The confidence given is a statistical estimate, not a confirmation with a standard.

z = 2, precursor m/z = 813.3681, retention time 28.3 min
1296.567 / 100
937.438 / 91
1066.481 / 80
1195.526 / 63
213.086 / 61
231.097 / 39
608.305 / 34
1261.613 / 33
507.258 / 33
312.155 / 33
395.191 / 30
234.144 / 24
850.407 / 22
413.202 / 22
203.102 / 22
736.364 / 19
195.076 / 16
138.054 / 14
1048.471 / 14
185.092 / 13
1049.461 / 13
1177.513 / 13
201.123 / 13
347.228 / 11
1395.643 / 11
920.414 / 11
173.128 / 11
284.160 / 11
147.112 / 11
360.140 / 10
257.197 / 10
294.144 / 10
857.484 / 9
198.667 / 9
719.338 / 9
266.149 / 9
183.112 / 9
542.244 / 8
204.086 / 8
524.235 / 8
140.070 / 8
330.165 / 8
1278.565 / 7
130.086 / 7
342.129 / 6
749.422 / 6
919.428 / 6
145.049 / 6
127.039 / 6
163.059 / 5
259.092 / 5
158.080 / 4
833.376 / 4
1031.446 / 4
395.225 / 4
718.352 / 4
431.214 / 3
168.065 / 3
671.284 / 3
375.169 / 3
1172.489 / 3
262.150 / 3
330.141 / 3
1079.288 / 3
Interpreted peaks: 130.086 -> y1-NH3 | 147.112 -> y1 | 173.128 -> TV-CO internal | 183.112 -> TV-H2O internal | 201.123 -> TV internal | 203.102 -> a2 | 213.086 -> b2-H2O | 231.097 -> b2 | 234.144 -> y2 | 259.092 -> EE internal | 312.155 -> b3-H2O | 330.141 -> SNQ internal | 330.165 -> b3 | 342.129 -> TEE-H2O internal | 347.228 -> y3 | 360.140 -> TEE internal | 375.169 -> TC[Carbamidomethyl]L internal | 413.202 -> b4-H2O | 431.214 -> b4 | 507.258 -> y4 | 542.244 -> b5-H2O | 608.305 -> y5 | 671.284 -> b6-H2O | 718.352 -> y6-H2O | 719.338 -> y6-NH3 | 736.364 -> y6 | 833.376 -> y7-NH3 | 850.407 -> y7 | 919.428 -> y8-H2O | 920.414 -> y8-NH3 | 937.438 -> y8 | 1048.471 -> y9-H2O | 1049.461 -> y9-NH3 | 1066.481 -> y9 | 1177.513 -> y10-H2O | 1195.526 -> y10 | 1278.565 -> y11-H2O | 1296.567 -> y11 | 1395.643 -> y12
Candidate sequences: {"ETVTEESNQTC[Carbamidomethyl]LSK": "99%"}
Modifications: carbamidomethylation on C11; Monoisotopic mass: 1624.7250 Da; Neutral mass: 1624.722 Da

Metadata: Material from Schistosoma mansoni was analysed. Experimental condition: material: esophageal fragment of adult worm; time: adult, 45 days after mouse infection. Enzyme used for proteolysis: trypsin. Instrument = Q Exactive HF.